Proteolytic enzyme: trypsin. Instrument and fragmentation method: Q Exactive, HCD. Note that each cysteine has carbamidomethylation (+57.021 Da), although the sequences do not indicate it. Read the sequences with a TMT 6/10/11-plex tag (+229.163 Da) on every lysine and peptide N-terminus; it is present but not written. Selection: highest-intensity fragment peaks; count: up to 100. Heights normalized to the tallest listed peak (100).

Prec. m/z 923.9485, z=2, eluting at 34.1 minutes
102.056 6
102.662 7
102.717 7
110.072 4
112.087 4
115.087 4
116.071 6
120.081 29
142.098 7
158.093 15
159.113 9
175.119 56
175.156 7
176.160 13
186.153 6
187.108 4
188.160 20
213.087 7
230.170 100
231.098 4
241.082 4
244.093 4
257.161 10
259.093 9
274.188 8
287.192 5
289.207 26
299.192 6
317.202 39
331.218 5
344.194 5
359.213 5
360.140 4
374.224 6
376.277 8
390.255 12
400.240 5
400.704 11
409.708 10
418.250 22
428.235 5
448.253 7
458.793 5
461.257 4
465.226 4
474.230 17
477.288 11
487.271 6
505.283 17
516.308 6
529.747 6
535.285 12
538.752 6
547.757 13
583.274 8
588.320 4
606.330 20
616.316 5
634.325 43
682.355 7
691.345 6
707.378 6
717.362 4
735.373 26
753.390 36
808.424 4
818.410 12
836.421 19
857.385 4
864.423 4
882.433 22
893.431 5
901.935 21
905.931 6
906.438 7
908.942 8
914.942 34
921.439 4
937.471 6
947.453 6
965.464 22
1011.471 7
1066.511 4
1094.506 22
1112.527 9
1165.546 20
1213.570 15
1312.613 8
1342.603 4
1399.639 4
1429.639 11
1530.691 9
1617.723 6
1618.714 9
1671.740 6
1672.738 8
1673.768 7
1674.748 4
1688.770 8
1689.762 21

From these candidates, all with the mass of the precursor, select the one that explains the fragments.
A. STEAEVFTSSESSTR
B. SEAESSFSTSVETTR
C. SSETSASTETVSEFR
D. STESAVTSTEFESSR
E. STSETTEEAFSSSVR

E, i.e. STSETTEEAFSSSVR. Matched b and y fragment ions: 5 for A, 3 for B, 5 for C, 7 for D and 24 for E.

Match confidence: secure, 99%
Peak annotations: {"imm(E)": 102.056, "imm(R-17)": 112.087, "imm(F)": 120.081, "y1-17": 158.093, "int SV-28": 159.113, "y1": 175.119, "int SV": 187.108, "int ET-18": 213.087, "tag ion": 230.170, "int ET": 231.098, "int EE-18": 241.082, "y2-17": 257.161, "int EE": 259.093, "y2": 274.188, "a1": 289.207, "b1": 317.202, "y3-17": 344.194, "int TEE": 360.140, "a2": 390.255, "b2-18": 400.240, "b2": 418.250, "y4": 448.253, "a3": 477.288, "b3-18": 487.271, "b3": 505.283, "y5": 535.285, "y10-18^2": 547.757, "a4": 606.330, "b4-18": 616.316, "b4": 634.325, "y6": 682.355, "a5": 707.378, "b5-18": 717.362, "b5": 735.373, "y7": 753.390, "a6": 808.424, "b6-18": 818.410, "b6": 836.421, "y8-18": 864.423, "y8": 882.433, "prec-18^2": 914.942, "a7": 937.471, "b7-18": 947.453, "b7": 965.464, "y9": 1011.471, "a8": 1066.511, "b8": 1094.506, "y10": 1112.527, "b9": 1165.546, "y11": 1213.570, "b10": 1312.613, "y12": 1342.603, "b11": 1399.639, "y13": 1429.639, "y14": 1530.691}